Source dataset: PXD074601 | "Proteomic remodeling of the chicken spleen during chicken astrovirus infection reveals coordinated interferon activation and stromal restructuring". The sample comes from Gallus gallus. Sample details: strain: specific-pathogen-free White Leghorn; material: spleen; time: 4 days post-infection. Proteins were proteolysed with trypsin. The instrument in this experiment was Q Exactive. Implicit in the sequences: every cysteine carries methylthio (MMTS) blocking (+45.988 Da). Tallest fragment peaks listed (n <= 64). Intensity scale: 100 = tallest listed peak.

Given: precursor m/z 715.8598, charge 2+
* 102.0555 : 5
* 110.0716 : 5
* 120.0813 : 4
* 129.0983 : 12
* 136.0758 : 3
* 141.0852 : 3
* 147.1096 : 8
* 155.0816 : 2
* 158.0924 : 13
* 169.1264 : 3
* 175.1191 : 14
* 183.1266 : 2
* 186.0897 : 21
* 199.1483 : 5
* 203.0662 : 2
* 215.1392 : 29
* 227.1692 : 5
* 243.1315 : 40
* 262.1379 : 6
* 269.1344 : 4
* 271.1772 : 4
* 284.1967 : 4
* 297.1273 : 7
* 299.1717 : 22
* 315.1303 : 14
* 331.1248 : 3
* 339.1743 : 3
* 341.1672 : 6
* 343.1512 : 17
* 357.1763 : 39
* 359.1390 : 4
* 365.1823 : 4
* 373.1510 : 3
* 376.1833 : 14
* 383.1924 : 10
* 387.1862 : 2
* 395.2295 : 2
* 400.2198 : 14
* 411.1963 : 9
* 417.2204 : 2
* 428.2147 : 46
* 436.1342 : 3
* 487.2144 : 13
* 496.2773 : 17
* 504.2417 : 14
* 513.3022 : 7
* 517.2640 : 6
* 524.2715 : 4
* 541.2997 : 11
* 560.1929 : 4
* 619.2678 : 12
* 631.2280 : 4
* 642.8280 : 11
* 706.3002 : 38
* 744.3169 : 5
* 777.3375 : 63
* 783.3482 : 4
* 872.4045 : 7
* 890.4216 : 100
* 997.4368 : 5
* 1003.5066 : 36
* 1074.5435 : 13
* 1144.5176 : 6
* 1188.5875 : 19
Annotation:
m/z 102.0555: imm E
m/z 203.0662: internal SD
m/z 215.1392: a2
m/z 243.1315: b2
m/z 262.1379: y2
m/z 299.1717: internal NAI
m/z 315.1303: internal ENA
m/z 331.1248: internal SDQ
m/z 357.1763: b3
m/z 376.1833: y3
m/z 387.1862: internal LASD
m/z 400.2198: a4
m/z 428.2147: b4
m/z 487.2144: y4-17
m/z 504.2417: y4
m/z 513.3022: a5
m/z 524.2715: b5-17
m/z 541.2997: b5
m/z 619.2678: y5
m/z 706.3002: y6
m/z 777.3375: y7
m/z 872.4045: y8-18
m/z 890.4216: y8
m/z 1003.5066: y9
m/z 1074.5435: y10
m/z 1188.5875: y11
Sequence: LENAILASDQNDK
Confidence: 99%
Modified residues: none
Intensity explained: 70%
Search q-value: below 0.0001
Protein match: Lamin-B2 (LMNB2, P14732)
Taxon: Gallus gallus